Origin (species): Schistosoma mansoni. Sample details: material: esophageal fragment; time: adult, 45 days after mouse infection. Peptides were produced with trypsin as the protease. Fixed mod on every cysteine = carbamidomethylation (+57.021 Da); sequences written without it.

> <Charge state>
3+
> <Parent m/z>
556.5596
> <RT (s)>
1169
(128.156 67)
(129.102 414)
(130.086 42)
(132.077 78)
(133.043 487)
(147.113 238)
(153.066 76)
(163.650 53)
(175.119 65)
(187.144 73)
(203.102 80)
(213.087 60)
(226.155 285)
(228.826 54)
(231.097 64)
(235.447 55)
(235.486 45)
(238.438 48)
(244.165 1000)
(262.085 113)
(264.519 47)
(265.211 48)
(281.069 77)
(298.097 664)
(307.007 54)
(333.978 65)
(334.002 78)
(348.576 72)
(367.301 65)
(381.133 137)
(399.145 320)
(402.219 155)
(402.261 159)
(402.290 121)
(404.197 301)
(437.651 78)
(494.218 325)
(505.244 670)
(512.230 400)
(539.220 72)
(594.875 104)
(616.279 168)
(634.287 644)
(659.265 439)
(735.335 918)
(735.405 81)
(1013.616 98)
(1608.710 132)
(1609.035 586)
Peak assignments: 147.113 -> y1 +K, 244.165 -> y2 +P, 404.197 -> y3 +C, 505.244 -> y4 +T, 634.287 -> y5 +E, 735.335 -> y6 +T, 298.097 -> b2 +CH, 399.145 -> b3 +T, 512.230 -> b4 +I, 659.265 -> b5 +M[+15.9949], 129.102 -> y1-H2O, 130.086 -> y1-NH3, 226.155 -> y2-H2O, 616.279 -> y5-H2O, 381.133 -> b3-H2O, 494.218 -> b4-H2O, 133.043 -> a1, 203.102 -> TE-CO internal, 213.087 -> TE-H2O internal, 231.097 -> TE internal, 262.085 -> M[+15.9949]N internal
Top hit: CHTIM[+15.9949]NCTETCPK
How sure: 0.99
Mods: oxidation on M5 | Formula: C64H106N20O24S4 | Mass error: -0.1 ppm | Matched intensity: 74% | Bond coverage: 10 of 12 | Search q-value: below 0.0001 | Taxon: Schistosoma mansoni